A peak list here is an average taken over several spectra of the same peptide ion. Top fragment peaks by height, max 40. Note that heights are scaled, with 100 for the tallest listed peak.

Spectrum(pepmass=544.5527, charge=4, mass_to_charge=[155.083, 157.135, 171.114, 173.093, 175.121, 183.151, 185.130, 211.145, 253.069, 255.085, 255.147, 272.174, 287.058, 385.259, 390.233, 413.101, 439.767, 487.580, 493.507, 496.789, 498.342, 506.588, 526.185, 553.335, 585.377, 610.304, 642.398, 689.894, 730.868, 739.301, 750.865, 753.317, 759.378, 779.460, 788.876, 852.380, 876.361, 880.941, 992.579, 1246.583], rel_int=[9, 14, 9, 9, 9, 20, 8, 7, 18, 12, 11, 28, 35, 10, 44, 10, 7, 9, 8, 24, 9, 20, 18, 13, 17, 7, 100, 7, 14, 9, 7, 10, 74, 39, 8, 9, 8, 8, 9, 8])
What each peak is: y(1) +R (175.121), y(2) +P (272.174), y(3) +L (385.259), y(4) +L (498.342), y(5) +S (585.377), y(6) +G (642.398), y(7) +H (779.460), y(7)²⁺ (390.233), y(8)²⁺ +V (439.767), y(9) +N (992.579), y(9)²⁺ (496.789), y(10)²⁺ +I (553.335), y(13)²⁺ +LGC (689.894), b(2) +AV (171.114), y(2)-NH3 (255.147), LP-CO internal (183.151), LP internal (211.145)
Leading candidate: AVLEMPRLGCINVHGSLLPR
Conf.: confident, 99%
Runners-up: nothing close
Theoretical neutral mass: 2174.1816 Da | Protein: Methionyl-tRNA formyltransferase (fmt, P23882)

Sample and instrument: Derived from Escherichia coli. The experiment used HCD for fragmentation.